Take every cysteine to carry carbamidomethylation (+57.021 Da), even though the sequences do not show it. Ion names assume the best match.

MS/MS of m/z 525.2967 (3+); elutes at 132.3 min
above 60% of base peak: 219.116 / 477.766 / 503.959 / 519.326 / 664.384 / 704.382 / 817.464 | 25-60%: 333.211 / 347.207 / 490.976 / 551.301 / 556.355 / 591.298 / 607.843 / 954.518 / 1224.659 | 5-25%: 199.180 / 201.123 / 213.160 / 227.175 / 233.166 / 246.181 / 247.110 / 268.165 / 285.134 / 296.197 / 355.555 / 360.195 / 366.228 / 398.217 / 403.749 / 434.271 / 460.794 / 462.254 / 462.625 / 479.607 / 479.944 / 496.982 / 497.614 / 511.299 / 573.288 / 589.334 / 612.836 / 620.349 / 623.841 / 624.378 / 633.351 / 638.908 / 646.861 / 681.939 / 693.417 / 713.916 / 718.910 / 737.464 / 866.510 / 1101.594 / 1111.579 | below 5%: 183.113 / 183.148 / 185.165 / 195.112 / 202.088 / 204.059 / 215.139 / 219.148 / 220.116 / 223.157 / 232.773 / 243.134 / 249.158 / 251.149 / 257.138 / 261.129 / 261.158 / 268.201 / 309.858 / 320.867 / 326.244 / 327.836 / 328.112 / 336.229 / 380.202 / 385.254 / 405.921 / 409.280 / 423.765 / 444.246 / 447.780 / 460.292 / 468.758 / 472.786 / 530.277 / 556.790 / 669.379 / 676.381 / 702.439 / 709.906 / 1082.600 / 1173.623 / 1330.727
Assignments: 246.181 [y2]; 333.211 [y3]; 462.254 [y4]; 591.298 [y5]; 704.382 [y6]; 817.464 [y7]; 954.518 [y8]; 477.766 [y8(2+)]; 1101.594 [y9]; 551.301 [y9(2+)]; 607.843 [y10(2+)]; 664.384 [y11(2+)]; 713.916 [y12(2+)]; 247.110 [b2]; 360.195 [b3]; 620.349 [b5]; 444.246 [y4-18]; 573.288 [y5-18]; 468.758 [y8-18(2+)]; 183.113 [b2-64]; 296.197 [b3-64]; 409.280 [b4-64]; 219.116 [a2]; 503.959 [p-64(3+)]; 185.165 [internal VL-28]; 199.180 [internal LL-28]; 213.160 [internal VL]; 215.139 [internal IE-28]; 223.157 [internal HL-28]; 227.175 [internal LL]; 233.166 [internal LF-28]; 243.134 [internal IE]; 251.149 [internal HL]; 257.138 [internal FH-28]; 261.158 [internal LF]; 285.134 [internal FH]; 326.244 [internal VLL]; 398.217 [internal LFH]; 511.299 [internal LLFH]
Proposed peptide: M[Oxidation]VLLFHLIEESVK
Assignment confidence: very strong, 99%
Mods: oxidation on M1; Chemical formula: C73H120N16O20S; Theoretical neutral mass: 1572.8586 Da; Cleavages seen: 11 of 12; Species: Homo sapiens; Neutral mass: 1572.868 Da

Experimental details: Sample species: Homo sapiens. Recorded for this sample: run type: fraction series; material: cell lysate tryptic digest; method: 2D SCX-RP UHPLC-MS/MS, long gradients; fraction: SCX 100 mM salt step. Enzymatic digestion was performed using trypsin. How were the ions fragmented? By HCD.